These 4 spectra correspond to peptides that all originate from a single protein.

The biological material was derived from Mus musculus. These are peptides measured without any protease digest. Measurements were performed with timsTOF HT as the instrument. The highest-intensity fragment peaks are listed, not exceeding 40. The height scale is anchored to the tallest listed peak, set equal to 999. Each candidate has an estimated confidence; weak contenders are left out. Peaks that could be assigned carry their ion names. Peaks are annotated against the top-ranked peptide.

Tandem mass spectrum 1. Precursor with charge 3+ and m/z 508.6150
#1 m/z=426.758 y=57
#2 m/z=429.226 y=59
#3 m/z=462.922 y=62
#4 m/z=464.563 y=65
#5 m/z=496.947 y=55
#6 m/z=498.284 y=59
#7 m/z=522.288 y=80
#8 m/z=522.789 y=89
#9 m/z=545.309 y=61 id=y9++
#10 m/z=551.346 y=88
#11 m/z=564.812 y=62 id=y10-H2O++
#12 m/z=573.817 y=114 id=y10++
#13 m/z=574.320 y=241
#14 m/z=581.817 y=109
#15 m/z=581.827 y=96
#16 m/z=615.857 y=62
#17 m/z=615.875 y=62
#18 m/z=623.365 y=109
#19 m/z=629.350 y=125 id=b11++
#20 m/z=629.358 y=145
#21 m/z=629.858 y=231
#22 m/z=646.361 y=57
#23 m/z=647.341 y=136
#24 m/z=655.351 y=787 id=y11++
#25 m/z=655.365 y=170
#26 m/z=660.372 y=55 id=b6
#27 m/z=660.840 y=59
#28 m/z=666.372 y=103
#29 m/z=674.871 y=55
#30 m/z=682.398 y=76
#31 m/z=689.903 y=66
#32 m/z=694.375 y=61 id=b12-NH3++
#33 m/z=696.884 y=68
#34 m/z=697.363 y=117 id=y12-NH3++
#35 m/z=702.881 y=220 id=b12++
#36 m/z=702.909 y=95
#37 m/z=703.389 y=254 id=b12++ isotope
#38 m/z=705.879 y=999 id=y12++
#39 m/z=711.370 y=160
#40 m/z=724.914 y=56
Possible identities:
* ITYGPKVVRNEFT (prob. 99%)

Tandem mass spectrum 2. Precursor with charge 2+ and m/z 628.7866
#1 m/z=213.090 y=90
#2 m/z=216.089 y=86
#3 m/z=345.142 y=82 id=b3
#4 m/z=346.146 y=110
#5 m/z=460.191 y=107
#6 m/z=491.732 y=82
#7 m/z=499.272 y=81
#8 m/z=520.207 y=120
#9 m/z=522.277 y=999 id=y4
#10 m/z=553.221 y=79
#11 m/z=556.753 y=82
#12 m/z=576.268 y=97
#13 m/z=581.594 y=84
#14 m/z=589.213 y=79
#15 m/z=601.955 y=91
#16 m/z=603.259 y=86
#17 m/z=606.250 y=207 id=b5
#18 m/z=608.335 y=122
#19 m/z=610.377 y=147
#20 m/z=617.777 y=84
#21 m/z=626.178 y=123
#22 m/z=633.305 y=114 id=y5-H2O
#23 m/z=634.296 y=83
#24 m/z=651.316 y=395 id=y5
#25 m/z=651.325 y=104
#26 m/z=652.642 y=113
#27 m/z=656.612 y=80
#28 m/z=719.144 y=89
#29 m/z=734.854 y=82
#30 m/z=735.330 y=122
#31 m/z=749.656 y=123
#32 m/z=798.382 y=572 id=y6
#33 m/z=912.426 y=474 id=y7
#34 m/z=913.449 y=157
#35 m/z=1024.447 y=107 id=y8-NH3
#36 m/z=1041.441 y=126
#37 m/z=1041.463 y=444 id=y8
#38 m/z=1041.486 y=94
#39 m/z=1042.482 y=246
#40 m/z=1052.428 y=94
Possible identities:
* SQENFEPFMK (prob. 99%)

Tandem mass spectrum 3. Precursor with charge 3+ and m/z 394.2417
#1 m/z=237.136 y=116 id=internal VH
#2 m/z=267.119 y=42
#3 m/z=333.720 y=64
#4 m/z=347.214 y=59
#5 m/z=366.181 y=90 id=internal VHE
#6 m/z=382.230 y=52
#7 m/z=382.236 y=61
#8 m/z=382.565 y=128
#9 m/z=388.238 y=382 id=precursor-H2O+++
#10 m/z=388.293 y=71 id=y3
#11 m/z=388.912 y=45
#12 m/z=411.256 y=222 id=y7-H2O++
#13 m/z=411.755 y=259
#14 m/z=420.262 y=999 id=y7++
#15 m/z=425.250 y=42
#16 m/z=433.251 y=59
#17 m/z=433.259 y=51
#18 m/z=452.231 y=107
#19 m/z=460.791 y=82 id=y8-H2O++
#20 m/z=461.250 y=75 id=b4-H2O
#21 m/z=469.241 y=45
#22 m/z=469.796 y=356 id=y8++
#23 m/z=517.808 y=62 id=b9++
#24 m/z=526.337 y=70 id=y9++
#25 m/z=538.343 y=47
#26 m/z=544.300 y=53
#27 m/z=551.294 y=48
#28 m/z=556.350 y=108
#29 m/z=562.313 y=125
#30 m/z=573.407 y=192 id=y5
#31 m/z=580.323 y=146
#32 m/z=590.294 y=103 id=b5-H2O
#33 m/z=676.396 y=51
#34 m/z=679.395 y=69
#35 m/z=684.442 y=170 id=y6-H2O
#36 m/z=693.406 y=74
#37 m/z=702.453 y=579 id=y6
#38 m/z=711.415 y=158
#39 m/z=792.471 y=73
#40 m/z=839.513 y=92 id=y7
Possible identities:
* EIVHEGKKIK (prob. 99%)

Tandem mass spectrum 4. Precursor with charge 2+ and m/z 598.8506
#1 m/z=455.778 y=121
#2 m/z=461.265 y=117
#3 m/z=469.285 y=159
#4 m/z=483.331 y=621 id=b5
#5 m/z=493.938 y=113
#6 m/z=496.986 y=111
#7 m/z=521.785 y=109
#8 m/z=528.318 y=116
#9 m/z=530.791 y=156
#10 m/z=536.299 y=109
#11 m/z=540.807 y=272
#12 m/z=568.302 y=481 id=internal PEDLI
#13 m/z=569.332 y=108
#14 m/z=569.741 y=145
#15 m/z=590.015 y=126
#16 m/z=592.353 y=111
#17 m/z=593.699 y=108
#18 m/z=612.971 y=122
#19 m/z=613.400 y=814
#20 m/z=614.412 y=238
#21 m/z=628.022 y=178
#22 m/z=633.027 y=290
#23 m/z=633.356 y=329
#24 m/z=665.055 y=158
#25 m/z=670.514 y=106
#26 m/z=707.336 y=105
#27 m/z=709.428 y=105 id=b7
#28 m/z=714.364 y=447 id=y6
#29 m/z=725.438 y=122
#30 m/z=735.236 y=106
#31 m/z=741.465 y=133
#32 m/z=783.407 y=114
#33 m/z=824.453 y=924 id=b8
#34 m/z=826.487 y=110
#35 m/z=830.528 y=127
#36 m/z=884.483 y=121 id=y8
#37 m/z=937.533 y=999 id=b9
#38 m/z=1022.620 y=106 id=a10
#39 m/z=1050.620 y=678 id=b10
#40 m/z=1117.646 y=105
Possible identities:
* KAIGLPEDLIQ (prob. 99%)

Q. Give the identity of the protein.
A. Fatty acid-binding protein, liver (Fabp1, P12710).

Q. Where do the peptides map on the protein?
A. SQENFEPFMK (11-20), KAIGLPEDLIQ (20-30), EIVHEGKKIK (40-49), ITYGPKVVRNEFT (52-64).

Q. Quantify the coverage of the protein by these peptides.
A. covered=43; length=127 residues; coverage=34%